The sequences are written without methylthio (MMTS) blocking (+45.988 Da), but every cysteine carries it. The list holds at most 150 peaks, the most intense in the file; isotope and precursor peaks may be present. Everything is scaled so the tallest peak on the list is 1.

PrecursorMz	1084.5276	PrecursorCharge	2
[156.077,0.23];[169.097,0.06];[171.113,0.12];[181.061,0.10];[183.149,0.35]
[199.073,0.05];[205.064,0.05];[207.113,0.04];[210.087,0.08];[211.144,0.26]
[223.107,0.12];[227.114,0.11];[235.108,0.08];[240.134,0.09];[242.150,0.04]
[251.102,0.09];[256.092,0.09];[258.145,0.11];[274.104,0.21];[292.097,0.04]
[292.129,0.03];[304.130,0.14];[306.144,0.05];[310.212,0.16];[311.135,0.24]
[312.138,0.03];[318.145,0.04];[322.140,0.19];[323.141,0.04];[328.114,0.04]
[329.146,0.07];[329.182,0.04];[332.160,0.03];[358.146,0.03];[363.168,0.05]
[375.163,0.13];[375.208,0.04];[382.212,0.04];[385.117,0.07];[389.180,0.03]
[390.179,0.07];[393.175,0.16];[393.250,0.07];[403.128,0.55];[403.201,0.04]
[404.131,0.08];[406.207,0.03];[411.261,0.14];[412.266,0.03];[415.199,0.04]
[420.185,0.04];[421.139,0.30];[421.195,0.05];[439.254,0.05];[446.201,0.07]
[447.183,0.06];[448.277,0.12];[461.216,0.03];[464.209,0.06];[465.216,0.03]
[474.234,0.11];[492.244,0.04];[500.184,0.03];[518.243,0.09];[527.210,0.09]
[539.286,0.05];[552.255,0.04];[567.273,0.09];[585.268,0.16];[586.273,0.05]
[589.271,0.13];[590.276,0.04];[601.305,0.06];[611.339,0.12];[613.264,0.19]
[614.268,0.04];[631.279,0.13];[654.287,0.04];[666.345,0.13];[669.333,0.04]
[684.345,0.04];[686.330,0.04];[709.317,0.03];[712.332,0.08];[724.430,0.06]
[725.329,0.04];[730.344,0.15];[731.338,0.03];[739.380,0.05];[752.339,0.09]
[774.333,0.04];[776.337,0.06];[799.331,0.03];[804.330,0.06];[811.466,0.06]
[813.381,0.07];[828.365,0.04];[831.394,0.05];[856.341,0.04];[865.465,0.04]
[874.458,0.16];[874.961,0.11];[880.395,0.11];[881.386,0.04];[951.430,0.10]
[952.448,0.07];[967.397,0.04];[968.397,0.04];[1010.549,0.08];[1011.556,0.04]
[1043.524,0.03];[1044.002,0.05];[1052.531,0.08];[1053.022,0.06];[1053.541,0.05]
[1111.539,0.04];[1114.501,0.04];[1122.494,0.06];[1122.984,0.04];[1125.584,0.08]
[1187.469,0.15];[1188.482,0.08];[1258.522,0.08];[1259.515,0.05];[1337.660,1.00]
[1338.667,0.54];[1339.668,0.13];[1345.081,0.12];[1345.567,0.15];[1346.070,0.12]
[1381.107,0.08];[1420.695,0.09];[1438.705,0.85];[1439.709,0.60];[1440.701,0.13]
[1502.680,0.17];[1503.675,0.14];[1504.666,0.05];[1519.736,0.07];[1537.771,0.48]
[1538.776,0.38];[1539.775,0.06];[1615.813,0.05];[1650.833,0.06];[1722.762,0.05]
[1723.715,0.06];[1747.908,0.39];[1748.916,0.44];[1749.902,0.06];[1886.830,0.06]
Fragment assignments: y_4 = 448.28; y_5 = 611.34; y_6 = 724.43; y_7 = 811.47; y_9 = 1010.55; y_10 = 1125.58; y_12 = 1337.66; y_12^2+ = 669.33; y_13 = 1438.71; y_14 = 1537.77; y_16 = 1747.91; y_16^2+ = 874.46; b_3 = 274.10; b_4 = 421.14; b_6 = 631.28; b_7 = 730.34; b_8 = 831.39; y_13-18 = 1420.70; b_2-18 = 199.07; b_3-18 = 256.09; b_4-18 = 403.13; b_5-18 = 500.18; b_6-64 = 567.27; b_6-18 = 613.26; b_7-64 = 666.35; b_7-18 = 712.33; b_8-18 = 813.38; prec-64^2+ = 1052.53; internal-PI-28 = 183.15; internal-GM[+15.9949] = 205.06; internal-PI = 211.14; internal-YS-28 = 223.11; internal-YS = 251.10; internal-SGM[+15.9949] = 292.10; internal-PIV = 310.21; internal-PDD = 328.11; internal-QSL = 329.18; internal-PIVT = 411.26; internal-GM[+15.9949]PI = 415.20; internal-QSLY = 492.24; internal-PDDAQ = 527.21; b_4-18 iso1 = 404.13; internal-PIVT iso1 = 412.27; b_6-18 iso1 = 614.27; y_16^2+ iso1 = 874.96; y_9 iso1 = 1011.56; y_12 iso1 = 1338.67; y_12 iso2 = 1339.67; y_13 iso1 = 1439.71; y_13 iso2 = 1440.70; y_14 iso1 = 1538.78; y_14 iso2 = 1539.78; y_16 iso1 = 1748.92
Best candidate: ESGM[+15.9949]PIVTPDDAQSLYSTLK
ID confidence: confident, 99%
Also possible: none
Modifications: oxidation on M4
Chemical formula: C93H150N22O35S
Precursor mass error: +2.4 ppm
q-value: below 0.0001
Precursor neutral mass: 2167.041 Da
Order not fixed by the main ion series: E1-G3, P5-I6, P9-D10, A12-Q13, S17-K20

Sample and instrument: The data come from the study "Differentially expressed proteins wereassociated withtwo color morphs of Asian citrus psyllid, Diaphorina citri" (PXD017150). This sample is of Diaphorina citri origin. Peptides were produced with trypsin as the protease. Instrument = Q Exactive.